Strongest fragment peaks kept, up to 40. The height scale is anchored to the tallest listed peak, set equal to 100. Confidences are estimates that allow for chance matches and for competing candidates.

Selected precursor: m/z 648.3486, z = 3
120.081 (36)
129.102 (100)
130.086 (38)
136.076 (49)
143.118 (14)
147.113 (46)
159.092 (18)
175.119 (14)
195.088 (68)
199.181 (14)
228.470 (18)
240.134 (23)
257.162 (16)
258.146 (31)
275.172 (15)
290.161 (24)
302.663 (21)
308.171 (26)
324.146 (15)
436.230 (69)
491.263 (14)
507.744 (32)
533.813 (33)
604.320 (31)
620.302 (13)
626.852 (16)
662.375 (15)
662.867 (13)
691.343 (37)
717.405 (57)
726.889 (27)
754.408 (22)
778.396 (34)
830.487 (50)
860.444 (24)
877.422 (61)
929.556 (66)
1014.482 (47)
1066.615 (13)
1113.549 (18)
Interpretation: HGLQPALLVHWAECLQK, probability 99%
PTMs: none
Molecular formula: C89H139N25O22S
Precursor mass error: -0.4 ppm
Cleavages seen: 14 of 16
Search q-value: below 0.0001
Protein: E3 SUMO-protein ligase RanBP2 (RANBP2, P49792)
Location: 568-584
Taxon: Homo sapiens
Annotation: y1-H2O (129.102), b4 (436.230), b2 (195.088), b9 (929.556), y7 (877.422), b7 (717.405), b8 (830.487), y8 (1014.482), y1 (147.113), y1-NH3 (130.086), y6 (691.343), b14²⁺ (778.396), b10²⁺ (533.813), y8²⁺ (507.744), y2-NH3 (258.146), b6 (604.320), b13²⁺ (726.889), b3 (308.171), b3-H2O (290.161), y13²⁺ (754.408), b6²⁺ (302.663), imm(W) (159.092), y9 (1113.549), y2-H2O (257.162), b11²⁺ (626.852), b12²⁺ (662.375), y2 (275.172), internal-HW (324.146), y4 (491.263), b10 (1066.615), y5 (620.302)

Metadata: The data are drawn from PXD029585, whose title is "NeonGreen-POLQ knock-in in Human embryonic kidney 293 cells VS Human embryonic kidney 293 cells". organism=Homo sapiens. Pull-down of endogenously NeonGreen-tagged DNA polymerase theta (Polθ) from nuclear extracts of HEK-293T knock-in cells to identify its binding partners, compared with the same beads incubated in extracts of untagged parental HEK cells. The study addresses how Polθ repairs DNA double-strand breaks in mitosis and interacts with homologous recombination proteins; three independent experiments were analysed. The sample: strain: HEK-293T; material: nuclear extract; extract: mNeonGreen-Trap immunoprecipitation. For digestion, trypsin was used. These are HCD spectra acquired on Orbitrap Exploris 480.